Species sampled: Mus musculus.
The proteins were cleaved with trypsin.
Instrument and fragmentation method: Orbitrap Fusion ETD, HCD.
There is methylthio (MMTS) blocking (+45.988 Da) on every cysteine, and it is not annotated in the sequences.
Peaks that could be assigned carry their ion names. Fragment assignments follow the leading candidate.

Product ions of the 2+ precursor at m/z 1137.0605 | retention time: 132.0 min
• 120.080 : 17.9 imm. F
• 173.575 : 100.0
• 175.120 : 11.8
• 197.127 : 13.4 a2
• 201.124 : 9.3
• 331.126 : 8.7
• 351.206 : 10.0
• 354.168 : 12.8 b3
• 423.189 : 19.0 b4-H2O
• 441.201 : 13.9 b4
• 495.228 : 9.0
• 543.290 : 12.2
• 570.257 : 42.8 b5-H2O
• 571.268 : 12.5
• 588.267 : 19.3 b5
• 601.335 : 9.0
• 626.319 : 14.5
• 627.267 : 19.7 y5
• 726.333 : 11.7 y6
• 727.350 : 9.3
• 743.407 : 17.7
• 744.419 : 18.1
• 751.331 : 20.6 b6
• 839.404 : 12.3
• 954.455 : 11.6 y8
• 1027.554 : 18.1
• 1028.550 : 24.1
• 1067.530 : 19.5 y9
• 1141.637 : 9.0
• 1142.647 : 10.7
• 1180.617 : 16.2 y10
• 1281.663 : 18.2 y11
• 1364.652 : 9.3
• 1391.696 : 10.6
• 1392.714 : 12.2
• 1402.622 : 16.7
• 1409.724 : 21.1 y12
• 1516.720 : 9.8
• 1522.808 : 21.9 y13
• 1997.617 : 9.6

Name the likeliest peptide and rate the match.
[-17.0265]-QLESFYIQTLLDIVSDYDK
Assignment confidence: 0.99

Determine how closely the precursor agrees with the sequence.
Calculated m/z 1137.0648 implies an error of -3.8 ppm.

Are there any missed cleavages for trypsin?
No, none.

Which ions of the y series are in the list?
y5, y6, y8, y9, y10, y11, y12 and y13.